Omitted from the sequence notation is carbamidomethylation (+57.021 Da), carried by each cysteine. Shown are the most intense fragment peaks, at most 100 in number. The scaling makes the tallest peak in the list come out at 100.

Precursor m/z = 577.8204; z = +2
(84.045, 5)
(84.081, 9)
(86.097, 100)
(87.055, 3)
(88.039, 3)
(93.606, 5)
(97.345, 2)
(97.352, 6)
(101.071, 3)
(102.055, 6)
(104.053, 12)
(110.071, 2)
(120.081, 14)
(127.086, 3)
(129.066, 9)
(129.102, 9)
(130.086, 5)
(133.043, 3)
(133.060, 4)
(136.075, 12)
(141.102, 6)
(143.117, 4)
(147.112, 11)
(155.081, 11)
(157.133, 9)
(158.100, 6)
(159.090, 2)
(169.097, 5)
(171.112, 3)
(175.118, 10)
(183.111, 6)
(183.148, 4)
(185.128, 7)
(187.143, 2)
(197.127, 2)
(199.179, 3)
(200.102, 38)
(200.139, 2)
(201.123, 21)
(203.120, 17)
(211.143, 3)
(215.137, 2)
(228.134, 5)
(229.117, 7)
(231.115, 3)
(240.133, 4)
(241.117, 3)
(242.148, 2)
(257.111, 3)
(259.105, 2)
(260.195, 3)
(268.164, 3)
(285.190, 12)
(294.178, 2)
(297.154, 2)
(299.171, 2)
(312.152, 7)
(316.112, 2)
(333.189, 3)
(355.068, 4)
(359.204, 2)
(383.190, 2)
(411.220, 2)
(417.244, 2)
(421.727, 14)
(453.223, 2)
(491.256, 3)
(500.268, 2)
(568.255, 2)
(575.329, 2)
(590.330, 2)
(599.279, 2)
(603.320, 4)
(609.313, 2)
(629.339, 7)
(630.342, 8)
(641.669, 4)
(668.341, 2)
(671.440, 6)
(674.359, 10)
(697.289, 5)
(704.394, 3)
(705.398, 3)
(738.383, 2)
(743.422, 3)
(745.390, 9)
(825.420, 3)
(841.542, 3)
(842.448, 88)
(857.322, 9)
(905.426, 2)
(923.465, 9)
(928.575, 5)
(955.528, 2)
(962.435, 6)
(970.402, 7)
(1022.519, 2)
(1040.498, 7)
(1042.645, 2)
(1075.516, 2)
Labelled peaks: 175.118 = y1+, 417.244 = y3+, 603.320 = y4+, 674.359 = y5+, 745.390 = y6+, 842.448 = y7+, 421.727 = y7++, 955.528 = y8+, 129.066 = b2+, 200.102 = b3+, 738.383 = b8+, 825.420 = y7-NH3+, 101.071 = a2+, 141.102 = PA-CO internal, 157.133 = AL-CO internal, 169.097 = PA internal, 183.148 = LP-CO internal, 185.128 = AL internal, 211.143 = LP internal, 240.133 = PAA internal, 242.148 = GAL internal, 668.341 = PAAWLE internal, 84.045 = imm. E-H2O, 86.097 = imm. L/I, 102.055 = imm. E, 159.090 = imm. W
Best hit: AGALPAAWLER
Chance of being right: 99%
Chemical formula: C53H83N15O14
Calculated monoisotopic mass: 1153.6244 Da
Precursor mass error: +1.6 ppm
Explained intensity: 49%
Cleavages seen: 8 of 10
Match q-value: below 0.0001
Precursor neutral mass: 1153.626 Da
Residues the ladder does not order: A1-G2, L9-E10

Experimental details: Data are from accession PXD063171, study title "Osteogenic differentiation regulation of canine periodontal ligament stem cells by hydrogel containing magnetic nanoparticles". organism=Canis lupus lupus. Proteins extracted in urea/TEAB with protease inhibitor (EasyPep kit), reduced with TCEP, alkylated with iodoacetamide, digested 3 h, cleaned up, dried and resuspended in 0.1% formic acid; analysed on a Q Exactive. Sample details: material: periodontal ligament stem cells. Protease for the digest: trypsin. Mass spectrometer: Q Exactive.